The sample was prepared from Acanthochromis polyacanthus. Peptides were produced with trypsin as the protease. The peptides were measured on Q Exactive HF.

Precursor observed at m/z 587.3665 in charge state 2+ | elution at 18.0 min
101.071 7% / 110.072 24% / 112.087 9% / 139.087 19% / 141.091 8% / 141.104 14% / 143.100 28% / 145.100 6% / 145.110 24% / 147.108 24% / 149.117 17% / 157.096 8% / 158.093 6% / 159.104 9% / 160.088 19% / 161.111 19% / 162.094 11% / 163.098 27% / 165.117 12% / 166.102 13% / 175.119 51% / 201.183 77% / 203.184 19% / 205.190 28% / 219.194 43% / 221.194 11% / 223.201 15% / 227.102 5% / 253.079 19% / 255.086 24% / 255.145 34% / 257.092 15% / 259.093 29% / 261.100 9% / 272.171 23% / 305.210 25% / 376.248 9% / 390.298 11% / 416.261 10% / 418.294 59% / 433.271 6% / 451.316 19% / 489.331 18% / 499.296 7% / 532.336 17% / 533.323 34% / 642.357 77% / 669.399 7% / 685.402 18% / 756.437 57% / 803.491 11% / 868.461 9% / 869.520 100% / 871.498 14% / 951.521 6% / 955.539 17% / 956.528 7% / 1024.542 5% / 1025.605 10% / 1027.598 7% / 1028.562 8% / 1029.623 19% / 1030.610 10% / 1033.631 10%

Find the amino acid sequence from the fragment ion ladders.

Taking the precursor at m/z 587.3665 with its charge of 2+, we get a neutral mass of 1172.718 Da.

We read the y series from the C-terminus, starting from water plus a proton (19.018):
y1 175.119: +156.101 = R
y2 272.171: +97.052 = P
y4 499.296: +227.125 = maybe A + R, or L/I + N, or Q + V; order not shown
y6 685.402: +186.106 = maybe S + V; order not shown
y7 756.437: +71.035 = A
Last y ion to whole peptide (MH+): 417.29 = L/I with the terminal +304.21

b series read N-terminus first; origin at a proton (1.007):
b1 418.294: +417.287 = L/I with the terminal +304.21
b2 489.331: +71.037 = A
b? 803.491: +314.160 = a gap that this step does not resolve
Between the last b ion and the whole peptide (MH+ - H2O): 352.22 = a gap that this step does not resolve

From b 803.491, y 499.296 and the neutral mass: 128.05 = Q
From b 803.491, y 272.171 and the neutral mass: 99.07 = V

What the steps support is [iTRAQ8plex]-LA(186.106 Da)QVPR; they leave the rest open. I and L are not distinguished.

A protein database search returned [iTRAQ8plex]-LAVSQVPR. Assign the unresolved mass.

186.106: VS, 186.100 by calculation
The whole peptide comes to 1172.718 Da, against 1172.718 measured.

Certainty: high, 99%
Assignments:
418.29 → b1
756.44 → y7
175.12 → y1
255.15 → y2-NH3
305.21 → whole tag
272.17 → y2
685.40 → y6
489.33 → b2
803.49 → b5
390.30 → a1
112.09 → imm(R-NH3)
101.07 → imm(Q)
499.30 → y4
158.09 → y1-NH3